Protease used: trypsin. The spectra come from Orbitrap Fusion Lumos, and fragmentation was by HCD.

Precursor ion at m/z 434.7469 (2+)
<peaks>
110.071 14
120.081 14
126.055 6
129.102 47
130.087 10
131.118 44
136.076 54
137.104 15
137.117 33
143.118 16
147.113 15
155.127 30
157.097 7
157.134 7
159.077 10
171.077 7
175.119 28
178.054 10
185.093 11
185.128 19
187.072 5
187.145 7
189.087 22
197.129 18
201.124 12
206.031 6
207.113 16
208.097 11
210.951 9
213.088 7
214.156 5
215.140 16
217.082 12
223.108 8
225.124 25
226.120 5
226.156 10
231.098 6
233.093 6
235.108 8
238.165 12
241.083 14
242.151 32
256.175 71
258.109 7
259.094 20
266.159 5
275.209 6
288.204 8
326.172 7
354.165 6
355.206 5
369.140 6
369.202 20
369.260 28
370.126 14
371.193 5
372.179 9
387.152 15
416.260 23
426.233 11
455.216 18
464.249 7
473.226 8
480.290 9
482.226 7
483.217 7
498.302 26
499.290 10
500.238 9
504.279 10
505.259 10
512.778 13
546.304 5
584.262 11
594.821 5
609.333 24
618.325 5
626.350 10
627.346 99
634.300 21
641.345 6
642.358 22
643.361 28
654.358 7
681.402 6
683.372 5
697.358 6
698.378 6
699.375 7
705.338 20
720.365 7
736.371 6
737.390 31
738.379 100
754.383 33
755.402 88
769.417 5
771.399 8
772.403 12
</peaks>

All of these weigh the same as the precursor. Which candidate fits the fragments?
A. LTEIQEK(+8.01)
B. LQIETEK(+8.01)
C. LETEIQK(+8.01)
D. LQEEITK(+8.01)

D: LQEEITK(+8.01).

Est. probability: 99%
Explained peaks: y1+ 155.127, y2+ 256.175, y3+ 369.260, y4+ 498.302, y5+ 627.346, y6+ 755.402, b2+ 242.151, b3+ 371.193, b4+ 500.238, y1-H2O+ 137.117, y2-H2O+ 238.165, y4-H2O+ 480.290, y5-H2O+ 609.333, y6-H2O+ 737.390, y6-NH3+ 738.379, y6-H2O++ 369.202, b2-NH3+ 225.124, b3-NH3+ 354.165, b4-H2O+ 482.226, a2+ 214.156, p-NH3++ 426.233, int. QEE-H2O 369.140, int. EEI 372.179, int. QEE 387.152, int. EEIT 473.226